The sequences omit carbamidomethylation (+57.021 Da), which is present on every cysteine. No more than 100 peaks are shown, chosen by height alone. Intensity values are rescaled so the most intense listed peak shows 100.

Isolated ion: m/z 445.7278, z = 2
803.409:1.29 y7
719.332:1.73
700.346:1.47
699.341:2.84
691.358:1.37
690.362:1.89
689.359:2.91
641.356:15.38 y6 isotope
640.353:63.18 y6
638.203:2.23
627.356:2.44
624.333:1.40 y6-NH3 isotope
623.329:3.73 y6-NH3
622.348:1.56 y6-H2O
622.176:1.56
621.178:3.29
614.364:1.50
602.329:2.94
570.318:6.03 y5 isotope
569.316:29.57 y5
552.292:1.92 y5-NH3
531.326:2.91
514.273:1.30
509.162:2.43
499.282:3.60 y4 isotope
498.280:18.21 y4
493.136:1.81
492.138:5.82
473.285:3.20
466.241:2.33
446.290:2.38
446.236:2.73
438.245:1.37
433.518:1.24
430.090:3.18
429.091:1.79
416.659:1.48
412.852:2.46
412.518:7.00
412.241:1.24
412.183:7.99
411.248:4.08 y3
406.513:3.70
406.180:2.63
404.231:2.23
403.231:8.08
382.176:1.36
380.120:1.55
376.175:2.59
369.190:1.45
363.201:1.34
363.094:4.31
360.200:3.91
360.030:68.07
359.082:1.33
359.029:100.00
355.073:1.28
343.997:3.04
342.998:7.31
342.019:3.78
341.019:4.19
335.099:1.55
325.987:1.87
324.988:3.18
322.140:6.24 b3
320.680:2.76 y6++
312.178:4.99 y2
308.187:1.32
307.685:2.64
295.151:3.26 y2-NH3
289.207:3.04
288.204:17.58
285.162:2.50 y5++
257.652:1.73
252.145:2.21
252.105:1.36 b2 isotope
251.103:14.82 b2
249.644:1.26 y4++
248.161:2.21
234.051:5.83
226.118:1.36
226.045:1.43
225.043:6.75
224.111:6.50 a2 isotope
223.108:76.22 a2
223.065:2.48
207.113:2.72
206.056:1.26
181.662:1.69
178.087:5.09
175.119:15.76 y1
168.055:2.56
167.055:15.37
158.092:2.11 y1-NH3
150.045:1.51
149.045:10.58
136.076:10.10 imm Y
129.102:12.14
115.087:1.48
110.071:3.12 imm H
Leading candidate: SYAASVHR
How sure: 99%
Other candidates: n/a
Modified residues: none
Calculated mass: 889.4406 Da
Error: +0.5 ppm
Backbone bonds with an ion: 7 of 7
Source protein: Transferase (Rv1377c, P71805)
Protein positions: 130-137
Neutral mass: 889.441 Da
Stretches of unproven order: none

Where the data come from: The sample material stems from Mycobacterium tuberculosis H37Rv. The digest was prepared with trypsin. What were the spectra measured on? Orbitrap Eclipse.